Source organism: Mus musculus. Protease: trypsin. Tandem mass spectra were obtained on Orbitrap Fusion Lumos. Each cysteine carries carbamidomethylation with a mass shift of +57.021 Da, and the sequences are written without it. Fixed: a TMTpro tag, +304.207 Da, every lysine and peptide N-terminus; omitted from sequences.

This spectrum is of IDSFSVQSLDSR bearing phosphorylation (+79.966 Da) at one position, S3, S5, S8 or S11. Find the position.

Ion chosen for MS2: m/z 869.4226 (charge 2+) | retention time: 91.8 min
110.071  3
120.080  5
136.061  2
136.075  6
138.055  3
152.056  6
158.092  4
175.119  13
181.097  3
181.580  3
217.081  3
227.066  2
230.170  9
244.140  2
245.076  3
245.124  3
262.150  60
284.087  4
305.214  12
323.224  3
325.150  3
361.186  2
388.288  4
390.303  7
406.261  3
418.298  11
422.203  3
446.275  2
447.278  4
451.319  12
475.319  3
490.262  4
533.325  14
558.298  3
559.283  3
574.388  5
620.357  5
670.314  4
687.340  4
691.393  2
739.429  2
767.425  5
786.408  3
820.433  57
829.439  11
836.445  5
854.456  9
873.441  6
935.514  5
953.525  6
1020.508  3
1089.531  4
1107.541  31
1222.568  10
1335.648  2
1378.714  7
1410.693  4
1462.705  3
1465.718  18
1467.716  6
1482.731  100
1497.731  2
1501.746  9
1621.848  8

The residue carrying it is S8: IDSFSVQS(+79.97)LDSR. The ion evidence from b5 at 854.456 and b6 at 953.525 matches a modified S8 and not a modification on S5. Ion(s) y2 at 262.150 and y4 at 490.262: match for S8, no match for S11. Take b3 at 620.357, b5 at 854.456 and b6 at 953.525: this evidence fits S8 and not S3.

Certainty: 99%
Peak annotations: 120.080 -> imm F, 158.092 -> y1-NH3, 175.119 -> y1, 244.140 -> y2-H2O, 245.124 -> y2-NH3, 262.150 -> y2, 305.214 -> whole tag, 390.303 -> a1, 418.298 -> b1, 490.262 -> y4, 533.325 -> b2, 559.283 -> y5-H3PO4, 620.357 -> b3, 687.340 -> y6-H3PO4, 739.429 -> a4, 767.425 -> b4, 786.408 -> y7-H3PO4, 820.433 -> parent-H3PO4^2, 836.445 -> b5-H2O, 854.456 -> b5, 873.441 -> y8-H3PO4, 935.514 -> b6-H2O, 953.525 -> b6, 1020.508 -> y9-H3PO4, 1107.541 -> y10-H3PO4, 1222.568 -> y11-H3PO4, 1378.714 -> b10-H3PO4